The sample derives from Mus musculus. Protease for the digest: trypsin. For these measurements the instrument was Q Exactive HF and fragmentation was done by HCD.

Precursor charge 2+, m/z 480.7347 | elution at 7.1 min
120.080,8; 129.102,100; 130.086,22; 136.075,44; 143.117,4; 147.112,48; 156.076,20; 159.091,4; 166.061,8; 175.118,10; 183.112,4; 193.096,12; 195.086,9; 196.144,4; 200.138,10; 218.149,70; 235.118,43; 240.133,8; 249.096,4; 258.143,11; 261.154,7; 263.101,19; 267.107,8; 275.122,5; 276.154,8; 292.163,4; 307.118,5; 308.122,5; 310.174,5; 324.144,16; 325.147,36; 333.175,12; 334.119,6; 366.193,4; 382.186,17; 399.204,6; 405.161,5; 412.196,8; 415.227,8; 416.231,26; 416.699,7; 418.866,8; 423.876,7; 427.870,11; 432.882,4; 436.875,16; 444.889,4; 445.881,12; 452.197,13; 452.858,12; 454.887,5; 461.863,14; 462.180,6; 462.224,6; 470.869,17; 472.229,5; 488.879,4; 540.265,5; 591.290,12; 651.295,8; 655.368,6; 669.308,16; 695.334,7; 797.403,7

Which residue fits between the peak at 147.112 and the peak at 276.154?
That is a gap of 129.042, so it matches glutamate (E) (residue mass 129.043).

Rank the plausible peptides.
YKETYEK
P(correct): 99%

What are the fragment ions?
129.102: y_1-H2O | 130.086: y_1-NH3 | 136.075: immonium Y | 147.112: y_1 | 258.143: y_2-H2O | 276.154: y_2 | 292.163: b_2 | 399.204: y_6 2+ | 540.265: y_4 | 651.295: y_5-H2O | 669.308: y_5 | 797.403: y_6

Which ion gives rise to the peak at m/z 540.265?
m/z 540.265 represents y_4, namely the last 4 residues (TYEK), charge 1+.

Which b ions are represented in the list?
b2.